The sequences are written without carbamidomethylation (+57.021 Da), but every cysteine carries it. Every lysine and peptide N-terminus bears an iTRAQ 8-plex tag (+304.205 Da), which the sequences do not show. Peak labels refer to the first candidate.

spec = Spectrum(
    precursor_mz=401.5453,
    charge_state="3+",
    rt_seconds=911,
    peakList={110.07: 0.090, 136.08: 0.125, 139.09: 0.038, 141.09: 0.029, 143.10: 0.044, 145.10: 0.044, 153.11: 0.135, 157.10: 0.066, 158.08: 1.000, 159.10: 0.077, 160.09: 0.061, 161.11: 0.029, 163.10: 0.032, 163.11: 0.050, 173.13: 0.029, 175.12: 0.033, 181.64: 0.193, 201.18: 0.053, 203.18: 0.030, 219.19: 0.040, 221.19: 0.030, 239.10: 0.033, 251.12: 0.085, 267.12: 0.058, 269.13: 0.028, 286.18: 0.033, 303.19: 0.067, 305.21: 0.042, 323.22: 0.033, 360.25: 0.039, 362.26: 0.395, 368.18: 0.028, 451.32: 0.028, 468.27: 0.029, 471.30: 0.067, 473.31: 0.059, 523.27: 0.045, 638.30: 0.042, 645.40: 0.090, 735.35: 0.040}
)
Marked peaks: 523.27 = y4; 638.30 = y5; 735.35 = y6; 368.18 = y6^2+; 468.27 = b1; 110.07 = immonium H; 136.08 = immonium Y
Interpretation: YPDNRPH (confidence 40%)

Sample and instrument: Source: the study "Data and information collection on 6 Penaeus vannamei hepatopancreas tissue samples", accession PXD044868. This one is from Penaeus vannamei. Experimental condition: material: hepatopancreas; treatment: white spot syndrome virus infection; time: 12 h post infection. Digestion was done with trypsin. The instrument was Q Exactive HF.